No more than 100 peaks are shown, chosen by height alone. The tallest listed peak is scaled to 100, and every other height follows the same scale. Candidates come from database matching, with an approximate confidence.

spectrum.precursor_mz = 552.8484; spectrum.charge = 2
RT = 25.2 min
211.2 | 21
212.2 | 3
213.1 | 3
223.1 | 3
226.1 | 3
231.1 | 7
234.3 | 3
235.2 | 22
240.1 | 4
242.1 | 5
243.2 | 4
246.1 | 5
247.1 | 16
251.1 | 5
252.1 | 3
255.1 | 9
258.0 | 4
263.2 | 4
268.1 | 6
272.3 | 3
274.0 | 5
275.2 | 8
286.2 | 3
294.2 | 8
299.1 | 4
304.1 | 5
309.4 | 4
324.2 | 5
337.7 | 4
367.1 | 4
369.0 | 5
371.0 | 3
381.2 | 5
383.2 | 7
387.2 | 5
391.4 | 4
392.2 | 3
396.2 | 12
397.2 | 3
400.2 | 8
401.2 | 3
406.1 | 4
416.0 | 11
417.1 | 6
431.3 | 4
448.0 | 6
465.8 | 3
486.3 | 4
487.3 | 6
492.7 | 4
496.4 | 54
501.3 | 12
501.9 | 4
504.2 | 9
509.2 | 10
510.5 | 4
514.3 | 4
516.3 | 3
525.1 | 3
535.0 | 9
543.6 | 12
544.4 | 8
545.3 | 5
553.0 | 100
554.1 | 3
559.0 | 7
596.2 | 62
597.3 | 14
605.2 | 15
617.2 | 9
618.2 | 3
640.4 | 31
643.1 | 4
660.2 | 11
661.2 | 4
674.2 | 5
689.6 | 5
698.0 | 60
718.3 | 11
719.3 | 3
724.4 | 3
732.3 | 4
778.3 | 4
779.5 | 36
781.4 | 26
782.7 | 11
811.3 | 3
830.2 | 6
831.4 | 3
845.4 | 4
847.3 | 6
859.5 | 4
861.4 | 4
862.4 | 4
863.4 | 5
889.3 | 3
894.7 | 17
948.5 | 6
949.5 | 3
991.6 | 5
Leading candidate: IPIGKPVPGAR - 0.50 / LPIGKPVPGAR - 0.50
Mass alone cannot separate the I and L versions.
Matched peaks (best match):
y2: 246.1
y4: 400.2
y6: 596.2
y7: 724.4
y8: 781.4
y9: 894.7
y9^2: 448.0
y10: 991.6
y10^2: 496.4
b2: 211.2
b3: 324.2
b4: 381.2
b5: 509.2
b9: 859.5
y3-NH3: 286.2
y4-NH3: 383.2
prec-H2O^2: 543.6
y4+i: 401.2
y6+i: 597.3

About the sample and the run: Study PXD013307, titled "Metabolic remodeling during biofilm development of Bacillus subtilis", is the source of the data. Sample source (organism): Bacillus subtilis subsp. subtilis NCIB 3610 = ATCC 6051 = DSM 10. Digestion enzyme: trypsin. The experiment used HCD for fragmentation. Fragment tolerance: 0.5 m/z.